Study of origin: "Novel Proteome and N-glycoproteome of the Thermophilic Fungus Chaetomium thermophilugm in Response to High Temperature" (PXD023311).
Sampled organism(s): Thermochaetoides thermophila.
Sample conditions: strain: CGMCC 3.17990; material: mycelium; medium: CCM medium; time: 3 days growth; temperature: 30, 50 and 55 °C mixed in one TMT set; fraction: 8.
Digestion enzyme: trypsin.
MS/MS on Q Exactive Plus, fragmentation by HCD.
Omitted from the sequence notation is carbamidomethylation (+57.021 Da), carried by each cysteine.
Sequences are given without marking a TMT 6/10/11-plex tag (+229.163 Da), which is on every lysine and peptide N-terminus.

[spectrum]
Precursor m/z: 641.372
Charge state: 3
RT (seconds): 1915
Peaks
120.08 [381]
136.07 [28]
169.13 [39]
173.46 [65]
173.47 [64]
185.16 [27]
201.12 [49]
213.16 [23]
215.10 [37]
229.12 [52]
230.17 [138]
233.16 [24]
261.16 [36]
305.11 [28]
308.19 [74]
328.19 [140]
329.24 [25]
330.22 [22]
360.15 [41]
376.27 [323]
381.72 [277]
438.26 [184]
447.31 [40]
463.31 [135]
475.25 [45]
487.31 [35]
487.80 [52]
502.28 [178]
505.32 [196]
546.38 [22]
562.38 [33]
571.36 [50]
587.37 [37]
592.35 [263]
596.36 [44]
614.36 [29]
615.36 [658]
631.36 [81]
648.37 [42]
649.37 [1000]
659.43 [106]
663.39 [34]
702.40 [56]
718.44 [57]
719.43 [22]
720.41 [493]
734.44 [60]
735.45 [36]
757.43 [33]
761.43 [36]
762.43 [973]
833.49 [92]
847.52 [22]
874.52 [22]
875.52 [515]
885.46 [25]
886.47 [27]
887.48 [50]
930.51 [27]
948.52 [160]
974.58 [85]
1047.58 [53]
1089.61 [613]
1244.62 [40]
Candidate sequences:
* SGQLFLVDLAGSEK, probability 99%
PTMs: only the fixed ones
Chemical formula: C81[13C]8H146N18[15N]2O26
Calculated mass: 1921.0926 Da
Explained intensity: 79%
Bond coverage: 11 of 13
Protein: Kinesin-like protein (CTHT_0034320, G0S663)
Protein positions: 229-242
Species: Chaetomium thermophilum
Measured neutral mass: 1921.094 Da
Order not fixed by the main ion series: S1-Q3
Fragment matches: 120.08 = immonium F, 185.16 = internal-LV-CO, 201.12 = internal-DL-CO, 213.16 = internal-LV, 215.10 = internal-VD, 229.12 = internal-DL, 230.17 = cleaved tag, 233.16 = internal-LF-CO, 261.16 = internal-LF, 328.19 = internal-LVD, 376.27 = y1, 475.25 = internal-FLVD, 487.31 = y2-H2O, 502.28 = b3, 505.32 = y2, 587.37 = a4, 592.35 = y3, 615.36 = b4, 631.36 = y4-H2O, 649.37 = y4, 702.40 = y5-H2O, 720.41 = y5, 734.44 = a5, 762.43 = b5, 833.49 = y6, 847.52 = a6, 875.52 = b6, 930.51 = y7-H2O, 948.52 = y7, 974.58 = b7, 1047.58 = y8, 1089.61 = b8